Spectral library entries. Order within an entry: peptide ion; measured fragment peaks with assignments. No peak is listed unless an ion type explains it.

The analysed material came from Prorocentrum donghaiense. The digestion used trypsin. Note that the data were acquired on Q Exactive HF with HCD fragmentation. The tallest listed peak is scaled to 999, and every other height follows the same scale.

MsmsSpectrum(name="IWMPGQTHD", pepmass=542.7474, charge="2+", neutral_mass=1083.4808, peak_list=[(104.053, 209, "M immonium"), (110.071, 180, "H immonium"), (127.086, 218, "internal PG-CO"), (155.081, 122, "internal PG"), (159.092, 272, "W immonium"), (186.087, 79, "internal GQ"), (239.112, 64, "internal TH"), (271.103, 367, "y2+"), (272.174, 649, "a2+"), (283.138, 114, "internal PGQ"), (300.169, 999, "b2+"), (372.150, 206, "y3+"), (384.187, 64, "internal PGQT"), (557.230, 223, "y5+"), (654.282, 989, "y6+"), (785.320, 244, "y7+")])
Conf.: secure, 99%